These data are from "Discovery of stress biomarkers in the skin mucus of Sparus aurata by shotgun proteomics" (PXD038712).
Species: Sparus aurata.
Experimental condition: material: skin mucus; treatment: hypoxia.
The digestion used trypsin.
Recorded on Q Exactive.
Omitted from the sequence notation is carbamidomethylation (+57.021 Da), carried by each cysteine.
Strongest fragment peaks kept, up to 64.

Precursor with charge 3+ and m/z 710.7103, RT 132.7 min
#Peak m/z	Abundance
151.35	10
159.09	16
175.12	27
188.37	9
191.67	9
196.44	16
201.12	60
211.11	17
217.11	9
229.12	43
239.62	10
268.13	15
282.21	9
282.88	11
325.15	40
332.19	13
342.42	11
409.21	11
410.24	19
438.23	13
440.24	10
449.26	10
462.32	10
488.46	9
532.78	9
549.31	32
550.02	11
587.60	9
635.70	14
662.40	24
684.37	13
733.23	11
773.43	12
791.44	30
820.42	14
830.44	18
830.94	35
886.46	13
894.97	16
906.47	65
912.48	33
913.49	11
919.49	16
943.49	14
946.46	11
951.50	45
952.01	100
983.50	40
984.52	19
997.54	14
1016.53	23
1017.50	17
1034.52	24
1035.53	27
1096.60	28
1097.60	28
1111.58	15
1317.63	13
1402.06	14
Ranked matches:
* VELEARVDALQDEINFLR - 0.99
Mods: none
Chemical formula: C93H152N26O31
Precursor mass error: -1.2 ppm
Backbone bonds with an ion: 10 of 17
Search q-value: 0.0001
Order taken from the database: V1-E2, A5-D8, A9-L10, N15-L17
Annotation: 175.12 = y1+, 201.12 = a2+, 211.11 = b2-H2O+, 229.12 = b2+, 549.31 = y4+, 662.40 = y5+, 773.43 = y6-H2O+, 791.44 = y6+, 830.44 = y14++, 830.94 = y14++ isotope, 894.97 = y15++, 906.47 = y7+, 912.48 = b8+, 951.50 = y16++, 952.01 = y16++ isotope, 1017.50 = y8-NH3+, 1034.52 = y8+, 1035.53 = y8+ isotope, 1096.60 = b10+, 1097.60 = b10+ isotope